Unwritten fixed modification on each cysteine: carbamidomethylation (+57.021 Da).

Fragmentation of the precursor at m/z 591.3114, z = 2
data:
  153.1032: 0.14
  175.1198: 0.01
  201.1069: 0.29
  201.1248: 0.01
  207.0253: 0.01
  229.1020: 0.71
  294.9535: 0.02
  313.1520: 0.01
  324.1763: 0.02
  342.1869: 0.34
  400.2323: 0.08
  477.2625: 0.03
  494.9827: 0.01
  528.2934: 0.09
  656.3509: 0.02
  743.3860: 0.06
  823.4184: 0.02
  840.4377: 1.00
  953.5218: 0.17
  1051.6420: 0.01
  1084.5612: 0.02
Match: PMLPSQGAPQR - 99%
Modified residues: none | Mass error: +5.0 ppm | Explained intensity: 93% | Protein match: Transcription factor 19 (TCF19, Q9Y242) | Protein positions: 151-161 | Organism: Homo sapiens | Residues the ladder does not order: G7-A8, P9-Q10
Peak annotations:
  175.12 y(1)
  201.11 a(2)
  229.10 b(2)
  313.15 internal PSQ
  324.18 b(3)-H2O
  342.19 b(3)
  400.23 y(3)
  477.26 y(9)++
  528.29 y(5)
  656.35 y(6)
  743.39 y(7)
  823.42 y(8)-NH3
  840.44 y(8)
  953.52 y(9)
  1084.56 y(10)

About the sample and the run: The material is from Homo sapiens. Protease for the digest: trypsin. The data were collected using HCD fragmentation.